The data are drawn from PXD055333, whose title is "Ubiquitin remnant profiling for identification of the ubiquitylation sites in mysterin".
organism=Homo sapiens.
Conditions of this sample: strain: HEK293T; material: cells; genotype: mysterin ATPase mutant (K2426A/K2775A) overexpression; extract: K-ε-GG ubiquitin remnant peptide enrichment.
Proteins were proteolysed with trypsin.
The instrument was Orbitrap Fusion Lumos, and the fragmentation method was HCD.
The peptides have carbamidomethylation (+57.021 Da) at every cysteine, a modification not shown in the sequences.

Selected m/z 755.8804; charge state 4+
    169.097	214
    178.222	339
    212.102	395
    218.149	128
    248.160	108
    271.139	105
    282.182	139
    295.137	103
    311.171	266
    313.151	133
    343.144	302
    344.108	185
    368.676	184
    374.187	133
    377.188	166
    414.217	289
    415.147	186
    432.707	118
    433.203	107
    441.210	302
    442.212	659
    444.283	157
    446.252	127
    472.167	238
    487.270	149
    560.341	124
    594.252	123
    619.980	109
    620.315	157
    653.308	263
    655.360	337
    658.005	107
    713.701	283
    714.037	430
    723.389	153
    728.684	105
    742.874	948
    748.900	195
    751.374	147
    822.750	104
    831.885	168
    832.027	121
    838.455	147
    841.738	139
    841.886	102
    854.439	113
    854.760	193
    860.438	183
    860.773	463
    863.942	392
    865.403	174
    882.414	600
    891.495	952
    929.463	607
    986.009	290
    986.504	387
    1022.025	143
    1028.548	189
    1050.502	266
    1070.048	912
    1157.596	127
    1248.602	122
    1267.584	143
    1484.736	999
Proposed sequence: MPNVPNTQPAIMK[+114.0429]PTEEHPAYTQIAK - 99%
Elemental formula: C132H210N36O41S2; Calculated mass: 3019.4896 Da; Bonds covered: 13 of 25; From protein: Secretory carrier-associated membrane protein 1 (SCAMP1, O15126); Organism: Homo sapiens; Precursor neutral mass: 3019.492 Da
Interpreted peaks:
int(PA) 169.097
int(PN) 212.102
y2 218.149
int(PAI) 282.182
int(PNV) 311.171
int(PNT) 313.151
b3 343.144
int(MK[+114.0429]) 374.187
a4 414.217
int(PNTQ) 441.210
b4 442.212
y8(2+) 446.252
int(IMK[+114.0429]) 487.270
y5 560.341
int(PTEEH) 594.252
y15(3+) 619.980
y15(3+) M+1 620.315
b6 653.308
int(PAIMK[+114.0429]) 655.360
y18(3+) 713.701
y18(3+) M+1 714.037
y13(2+) 742.874
parent-18(4+) 751.374
y22(3+) 860.438
y22(3+) M+1 860.773
y14(2+) 863.942
b8 882.414
y8 891.495
y15(2+) 929.463
y16(2+) 986.009
y16(2+) M+1 986.504
y9 1028.548
b10 1050.502
y18(2+) 1070.048
y10 1157.596
y13 1484.736